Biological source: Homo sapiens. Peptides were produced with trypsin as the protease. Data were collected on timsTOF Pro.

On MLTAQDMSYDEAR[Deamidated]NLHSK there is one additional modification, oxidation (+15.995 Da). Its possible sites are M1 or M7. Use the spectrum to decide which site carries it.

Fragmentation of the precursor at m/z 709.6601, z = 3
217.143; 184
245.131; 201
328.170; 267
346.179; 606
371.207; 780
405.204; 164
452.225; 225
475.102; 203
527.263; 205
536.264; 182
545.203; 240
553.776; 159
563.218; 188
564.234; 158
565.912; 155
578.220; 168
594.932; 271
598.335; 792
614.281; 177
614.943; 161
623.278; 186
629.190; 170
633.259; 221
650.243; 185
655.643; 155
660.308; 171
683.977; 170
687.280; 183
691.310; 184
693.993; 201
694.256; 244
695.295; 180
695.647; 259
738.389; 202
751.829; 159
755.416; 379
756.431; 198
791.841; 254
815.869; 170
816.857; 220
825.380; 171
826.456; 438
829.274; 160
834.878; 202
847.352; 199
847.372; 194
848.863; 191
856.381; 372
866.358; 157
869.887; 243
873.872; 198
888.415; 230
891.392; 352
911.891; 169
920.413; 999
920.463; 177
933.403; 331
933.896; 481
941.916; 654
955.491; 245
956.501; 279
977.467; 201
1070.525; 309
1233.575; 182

Assigned site M7: MLTAQDM[Oxidation]SYDEAR[Deamidated]NLHSK. There is a fit between b3 at 346.179, y15(2+) at 891.392 and y16(2+) at 941.916 and M7, and none between b3 at 346.179, y15(2+) at 891.392 and y16(2+) at 941.916 and M1.

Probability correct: 90%
Identified fragments: 598.335 y5, 371.207 y3, 941.916 y16(2+), 346.179 b3, 826.456 y7, 755.416 y6, 891.392 y15(2+), 933.403 y16-NH3(2+), 1070.525 y9, 956.501 y8 iso1, 328.170 b3-H2O, 791.841 y13(2+), 955.491 y8, 869.887 b15-H2O(2+), 452.225 internal NLHS, 527.263 b5-H2O, 738.389 y6-NH3, 245.131 b2, 847.352 y14-NH3(2+), 1233.575 y10, 660.308 b6